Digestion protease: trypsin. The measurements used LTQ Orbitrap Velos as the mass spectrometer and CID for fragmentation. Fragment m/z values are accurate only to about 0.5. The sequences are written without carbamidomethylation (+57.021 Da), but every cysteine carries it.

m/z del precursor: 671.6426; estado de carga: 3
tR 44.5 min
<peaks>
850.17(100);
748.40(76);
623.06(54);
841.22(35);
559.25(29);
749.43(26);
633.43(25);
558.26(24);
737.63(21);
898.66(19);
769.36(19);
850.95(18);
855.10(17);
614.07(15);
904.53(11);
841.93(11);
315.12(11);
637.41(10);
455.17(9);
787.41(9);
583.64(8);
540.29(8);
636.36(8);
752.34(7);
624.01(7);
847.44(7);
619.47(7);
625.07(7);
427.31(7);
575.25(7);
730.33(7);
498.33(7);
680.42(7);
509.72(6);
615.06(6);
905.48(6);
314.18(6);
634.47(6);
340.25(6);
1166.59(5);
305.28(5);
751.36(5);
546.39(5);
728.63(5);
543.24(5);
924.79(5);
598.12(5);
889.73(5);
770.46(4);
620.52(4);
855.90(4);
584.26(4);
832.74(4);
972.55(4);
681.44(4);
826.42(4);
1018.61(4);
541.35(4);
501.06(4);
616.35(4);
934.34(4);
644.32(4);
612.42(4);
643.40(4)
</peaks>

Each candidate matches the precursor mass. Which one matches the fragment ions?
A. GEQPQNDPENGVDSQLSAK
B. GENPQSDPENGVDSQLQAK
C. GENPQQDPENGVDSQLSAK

Answer: A
How many b and y ions does each candidate match? 16 for A, 2 for B and 12 for C.

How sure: firm, 99%
Explained peaks: 850.17 y16++; 748.40 y7; 623.06 y12++; 841.22 y16-H2O++; 749.43 y7 M+1; 633.43 y6; 737.63 y14++; 898.66 b17++; 769.36 b7; 855.10 b16++; 614.07 y12-H2O++; 904.53 y9; 315.12 b3; 583.64 b11++; 540.29 b5; 636.36 b6-H2O; 752.34 b7-NH3; 847.44 y8; 498.33 b9++; 680.42 y13++; 509.72 y10++; 905.48 y9 M+1; 634.47 y6 M+1; 1166.59 b11; 305.28 y3; 751.36 b7-H2O; 546.39 y5; 770.46 b7 M+1; 1018.61 y10; 616.35 y6-NH3